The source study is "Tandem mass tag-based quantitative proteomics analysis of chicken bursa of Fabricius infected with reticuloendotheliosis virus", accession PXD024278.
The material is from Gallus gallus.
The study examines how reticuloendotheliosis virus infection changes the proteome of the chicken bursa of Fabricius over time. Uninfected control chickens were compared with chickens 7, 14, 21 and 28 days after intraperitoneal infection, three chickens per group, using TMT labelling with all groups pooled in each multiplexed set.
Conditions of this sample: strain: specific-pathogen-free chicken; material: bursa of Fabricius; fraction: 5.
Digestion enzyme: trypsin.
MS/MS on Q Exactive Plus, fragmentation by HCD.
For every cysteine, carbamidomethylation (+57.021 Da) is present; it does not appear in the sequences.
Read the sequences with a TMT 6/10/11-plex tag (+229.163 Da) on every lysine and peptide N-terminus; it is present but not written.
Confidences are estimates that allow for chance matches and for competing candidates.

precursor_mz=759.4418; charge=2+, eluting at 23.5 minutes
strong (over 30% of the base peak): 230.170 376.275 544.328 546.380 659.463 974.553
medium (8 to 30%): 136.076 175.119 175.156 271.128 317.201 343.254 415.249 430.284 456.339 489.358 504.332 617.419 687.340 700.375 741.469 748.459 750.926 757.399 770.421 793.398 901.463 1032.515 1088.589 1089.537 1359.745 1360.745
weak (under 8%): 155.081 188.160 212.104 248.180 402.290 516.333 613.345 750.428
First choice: SLNPEMLQK [99%]
PTMs: only the fixed ones | Molecular formula: C61[13C]8H118N14[15N]2O19S | Error: +0.1 ppm | Intensity explained: 51% | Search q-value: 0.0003 | Protein: Protein SDA1 (SDAD1, A0A8V0XLN0) | Residues: 480-488 | Neutral mass: 1516.869 Da
Explained peaks: 376.275 y1; 504.332 y2; 617.419 y3; 748.459 y4; 974.553 y6; 1088.589 y7; 317.201 b1; 430.284 b2; 544.328 b3; 770.421 b5; 901.463 b6; 402.290 a2; 516.333 a3; 750.428 precursor-H2O 2+; 750.926 precursor-NH3 2+; 230.170 whole tag